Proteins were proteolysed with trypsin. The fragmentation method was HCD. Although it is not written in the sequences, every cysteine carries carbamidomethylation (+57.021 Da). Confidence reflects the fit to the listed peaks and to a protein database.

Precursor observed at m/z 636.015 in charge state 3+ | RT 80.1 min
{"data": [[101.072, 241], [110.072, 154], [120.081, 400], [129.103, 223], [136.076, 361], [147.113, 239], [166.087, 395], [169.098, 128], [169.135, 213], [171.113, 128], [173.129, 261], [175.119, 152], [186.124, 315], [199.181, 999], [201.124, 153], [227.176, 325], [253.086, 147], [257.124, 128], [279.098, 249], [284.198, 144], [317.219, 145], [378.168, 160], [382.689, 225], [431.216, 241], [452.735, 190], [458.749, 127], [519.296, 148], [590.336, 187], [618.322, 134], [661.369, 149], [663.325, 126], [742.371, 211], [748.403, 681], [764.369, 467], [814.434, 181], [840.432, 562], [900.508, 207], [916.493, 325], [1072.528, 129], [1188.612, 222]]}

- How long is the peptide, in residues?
  20 amino acid residues.

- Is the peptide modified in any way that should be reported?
  No, none.

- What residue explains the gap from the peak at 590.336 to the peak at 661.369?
  Spacing 71.033 -> alanine (A), residue mass 71.037.

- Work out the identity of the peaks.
  y_1 147.113
y_3 317.219
y_5 519.296
y_6 590.336
y_7 661.369
y_8 748.403
y_10 916.493
y_10²⁺ 458.749
y_13 1188.612
y_16²⁺ 742.371
y_18²⁺ 840.432
b_2 227.176
y_1-H2O 129.103
a_2 199.181
int PA 169.098
int GL 171.113
immonium H 110.072

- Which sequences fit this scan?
  LIPVSAHGTNPASAAMAGLK
Est. probability: 99%